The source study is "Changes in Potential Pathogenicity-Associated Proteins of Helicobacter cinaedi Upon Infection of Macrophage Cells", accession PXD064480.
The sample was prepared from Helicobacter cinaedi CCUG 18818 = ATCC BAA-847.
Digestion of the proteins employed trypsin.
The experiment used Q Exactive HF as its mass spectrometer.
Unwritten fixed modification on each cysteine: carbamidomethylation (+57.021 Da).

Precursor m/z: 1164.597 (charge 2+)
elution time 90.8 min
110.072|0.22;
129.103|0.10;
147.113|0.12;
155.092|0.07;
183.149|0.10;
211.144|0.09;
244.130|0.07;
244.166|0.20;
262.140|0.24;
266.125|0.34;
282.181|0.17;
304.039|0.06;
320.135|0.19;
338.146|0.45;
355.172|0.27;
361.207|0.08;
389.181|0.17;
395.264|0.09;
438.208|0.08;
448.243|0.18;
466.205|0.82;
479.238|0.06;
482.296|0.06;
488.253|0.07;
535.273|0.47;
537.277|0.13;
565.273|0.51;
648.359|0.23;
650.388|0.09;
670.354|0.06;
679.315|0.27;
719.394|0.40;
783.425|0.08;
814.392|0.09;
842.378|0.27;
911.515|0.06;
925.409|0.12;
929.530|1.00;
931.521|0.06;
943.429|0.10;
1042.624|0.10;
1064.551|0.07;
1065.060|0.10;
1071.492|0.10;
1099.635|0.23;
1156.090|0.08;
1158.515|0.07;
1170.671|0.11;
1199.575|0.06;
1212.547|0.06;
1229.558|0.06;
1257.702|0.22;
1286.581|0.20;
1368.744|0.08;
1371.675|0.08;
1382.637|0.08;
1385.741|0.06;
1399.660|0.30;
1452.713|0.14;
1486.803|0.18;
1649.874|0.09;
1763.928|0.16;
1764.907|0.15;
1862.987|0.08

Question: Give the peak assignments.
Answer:
| m/z | ion |
|---|---|
| 147.113 | y1 |
| 262.140 | y2 |
| 361.207 | y3 |
| 448.243 | y4 |
| 535.273 | y5 |
| 648.359 | y6 |
| 719.394 | y7 |
| 929.530 | y9 |
| 1042.624 | y10 |
| 1099.635 | y11 |
| 1170.671 | y12 |
| 1257.702 | y13 |
| 1486.803 | y15 |
| 1649.874 | y16 |
| 1763.928 | y17 |
| 1862.987 | y18 |
| 1064.551 | y20^2+ |
| 338.146 | b3 |
| 466.205 | b4 |
| 565.273 | b5 |
| 679.315 | b6 |
| 842.378 | b7 |
| 943.429 | b8 |
| 1071.492 | b9 |
| 1158.515 | b10 |
| 1229.558 | b11 |
| 1286.581 | b12 |
| 1399.660 | b13 |
| 129.103 | y1-H2O |
| 244.130 | y2-H2O |
| 911.515 | y9-H2O |
| 1368.744 | y14-NH3 |
| 320.135 | b3-H2O |
| 925.409 | b8-H2O |
| 1382.637 | b13-NH3 |
| 438.208 | a4 |
| 537.277 | a5 |
| 1156.090 | prec-NH3^2+ |
| 183.149 | internal-LP-CO |
| 211.144 | internal-LP |
| 266.125 | internal-HQ |
| 282.181 | internal-PIA |
| 395.264 | internal-LPIA |
| 479.238 | internal-HQVN |
| 482.296 | internal-PIALS |
| 110.072 | imm. H |
| 1065.060 | y20^2+ isotope |

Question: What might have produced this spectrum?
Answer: AEHQVNYTQSAGLPIALSSVDK [0.99]